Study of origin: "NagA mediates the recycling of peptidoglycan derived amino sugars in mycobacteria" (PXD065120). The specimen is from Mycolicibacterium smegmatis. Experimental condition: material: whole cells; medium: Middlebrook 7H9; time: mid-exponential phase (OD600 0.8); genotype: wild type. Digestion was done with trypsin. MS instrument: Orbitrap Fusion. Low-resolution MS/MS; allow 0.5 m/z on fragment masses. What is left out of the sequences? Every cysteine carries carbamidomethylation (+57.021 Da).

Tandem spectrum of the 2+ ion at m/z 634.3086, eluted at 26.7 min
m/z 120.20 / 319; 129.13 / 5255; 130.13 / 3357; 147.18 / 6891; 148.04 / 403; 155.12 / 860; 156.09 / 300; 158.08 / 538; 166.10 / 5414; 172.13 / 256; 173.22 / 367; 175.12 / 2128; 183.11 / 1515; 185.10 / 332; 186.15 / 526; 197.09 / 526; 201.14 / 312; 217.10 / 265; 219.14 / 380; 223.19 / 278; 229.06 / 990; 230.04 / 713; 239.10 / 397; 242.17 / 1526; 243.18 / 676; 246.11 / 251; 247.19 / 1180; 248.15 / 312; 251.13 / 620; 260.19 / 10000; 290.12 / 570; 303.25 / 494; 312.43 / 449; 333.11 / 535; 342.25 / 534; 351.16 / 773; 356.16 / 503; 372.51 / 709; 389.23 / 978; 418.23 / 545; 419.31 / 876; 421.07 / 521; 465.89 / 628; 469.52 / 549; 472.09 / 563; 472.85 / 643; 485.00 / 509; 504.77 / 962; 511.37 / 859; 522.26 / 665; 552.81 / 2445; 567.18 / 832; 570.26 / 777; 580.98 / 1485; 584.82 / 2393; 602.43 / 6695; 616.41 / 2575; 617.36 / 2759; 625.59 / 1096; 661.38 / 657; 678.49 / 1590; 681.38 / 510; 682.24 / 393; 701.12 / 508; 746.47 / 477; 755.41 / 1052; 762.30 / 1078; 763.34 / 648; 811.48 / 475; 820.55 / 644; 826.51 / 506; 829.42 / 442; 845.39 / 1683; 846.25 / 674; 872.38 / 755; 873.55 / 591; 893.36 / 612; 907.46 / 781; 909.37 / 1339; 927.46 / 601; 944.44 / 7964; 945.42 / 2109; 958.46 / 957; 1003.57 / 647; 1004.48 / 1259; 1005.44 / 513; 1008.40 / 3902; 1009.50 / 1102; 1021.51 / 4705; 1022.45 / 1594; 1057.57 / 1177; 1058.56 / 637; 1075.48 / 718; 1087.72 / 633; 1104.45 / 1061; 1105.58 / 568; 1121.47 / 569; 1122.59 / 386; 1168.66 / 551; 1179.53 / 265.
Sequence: VM(ox)NNDRFDLK - firm
Formula: C53H86N16O18S
Monoisotopic mass: 1266.6027 Da
Mass error: -0.0 ppm
Matched intensity: 42%
Bonds covered: 8 of 9
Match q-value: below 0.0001
Annotation: 120.20 is immonium F; 129.13 is y1-H2O; 147.18 is y1; 219.14 is a2; 229.06 is b2-H2O; 242.17 is y2-H2O; 247.19 is b2; 260.19 is y2; 333.11 is a3; 504.77 is b8^2+; 511.37 is y8^2+; 522.26 is y4; 584.82 is y9^2+; 625.59 is precursor-H2O^2+; 661.38 is y5-NH3; 678.49 is y5; 746.47 is b6; 893.36 is b7; 907.46 is y7; 1003.57 is y8-H2O; 1004.48 is y8-NH3; 1005.44 is y8-NH3 13C; 1008.40 is b8; 1009.50 is b8 13C; 1021.51 is y8; 1022.45 is y8 13C; 1104.45 is b9-NH3; 1105.58 is b9-NH3 13C; 1121.47 is b9; 1122.59 is b9 13C; 1168.66 is y9